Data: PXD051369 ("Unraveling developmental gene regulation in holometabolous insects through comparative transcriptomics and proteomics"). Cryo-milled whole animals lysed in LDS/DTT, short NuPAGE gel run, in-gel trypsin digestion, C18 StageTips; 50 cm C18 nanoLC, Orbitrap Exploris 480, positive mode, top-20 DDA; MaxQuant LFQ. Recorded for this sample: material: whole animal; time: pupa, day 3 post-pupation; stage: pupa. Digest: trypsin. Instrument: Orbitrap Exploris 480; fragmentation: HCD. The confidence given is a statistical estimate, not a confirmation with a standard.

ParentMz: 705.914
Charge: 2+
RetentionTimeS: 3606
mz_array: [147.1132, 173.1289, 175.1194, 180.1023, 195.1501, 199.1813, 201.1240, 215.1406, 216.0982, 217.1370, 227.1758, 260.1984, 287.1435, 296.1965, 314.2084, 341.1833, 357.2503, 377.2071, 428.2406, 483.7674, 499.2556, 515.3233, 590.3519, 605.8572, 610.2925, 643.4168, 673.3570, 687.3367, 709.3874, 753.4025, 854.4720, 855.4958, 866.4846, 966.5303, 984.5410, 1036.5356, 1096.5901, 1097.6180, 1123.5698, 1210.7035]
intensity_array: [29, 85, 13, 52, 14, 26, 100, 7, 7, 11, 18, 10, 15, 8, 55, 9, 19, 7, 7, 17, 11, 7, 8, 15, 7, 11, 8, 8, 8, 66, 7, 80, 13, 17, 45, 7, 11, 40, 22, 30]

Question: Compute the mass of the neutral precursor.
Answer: Neutral mass: 1409.813 Da; formula: (m/z − 1.00728) × 2.

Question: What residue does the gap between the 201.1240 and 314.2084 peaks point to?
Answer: The separation is 113.0844, consistent with leucine or isoleucine (L/I) at residue mass 113.0841.

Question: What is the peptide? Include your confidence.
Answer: TVLIEPDKSAPLK
Conf.: very high

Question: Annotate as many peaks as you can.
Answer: y1 at 147.1132 | y2 at 260.1984 | y3 at 357.2503 | y5 at 515.3233 | y6 at 643.4168 | y8 at 855.4958 | y9 at 984.5410 | y10 at 1097.6180 | y11 at 1210.7035 | y11 2+ at 605.8572 | b2 at 201.1240 | b3 at 314.2084 | b3-H2O at 296.1965 | b9-NH3 2+ at 483.7674 | a2 at 173.1289 | internal LI-CO at 199.1813 | internal LI at 227.1758 | internal PDK at 341.1833 | internal PDKSA at 499.2556

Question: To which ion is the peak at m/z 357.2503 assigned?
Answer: m/z 357.2503 is due to y3, that is, the last 3 residues (PLK), charge 1+.

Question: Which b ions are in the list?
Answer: b2 and b3.

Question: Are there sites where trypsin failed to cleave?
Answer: Count: 1. Location: after K8.